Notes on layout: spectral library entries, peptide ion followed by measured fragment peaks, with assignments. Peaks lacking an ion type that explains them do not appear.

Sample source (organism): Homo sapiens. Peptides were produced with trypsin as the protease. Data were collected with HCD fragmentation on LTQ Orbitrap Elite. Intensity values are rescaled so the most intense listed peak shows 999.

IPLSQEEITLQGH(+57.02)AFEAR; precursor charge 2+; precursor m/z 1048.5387
175.119=379 = y1
183.149=577 = a2
211.144=911 = b2
216.097=198 = int. SQ
246.156=464 = y2
280.164=146 = int. PLS-H2O
298.176=293 = int. PLS
324.226=162 = b3
345.140=164 = int. SQE
375.198=155 = y3
411.261=172 = b4
426.233=246 = int. PLSQ
474.185=134 = int. SQEE
522.266=308 = y4
539.320=142 = b5
555.278=267 = int. PLSQE
593.303=523 = y5
668.362=142 = b6
684.321=359 = int. PLSQEE
769.411=120 = a7
787.381=374 = y6
797.404=460 = b7
844.405=806 = y7
886.931=189 = y15++
910.488=117 = b8
955.435=217 = y8-NH3
972.463=707 = y8
983.001=121 = y17-H2O++
983.494=269 = y17-NH3++
991.998=543 = y17++
993.520=205 = b9-H2O
1039.540=107 = prec-H2O++
1085.544=536 = y9
1186.596=999 = y10
1299.682=448 = y11
1428.719=442 = y12
1557.760=346 = y13
1558.764=384 = y13 iso1
1685.832=139 = y14
1772.862=301 = y15
1885.924=177 = y16
How sure: fairly confident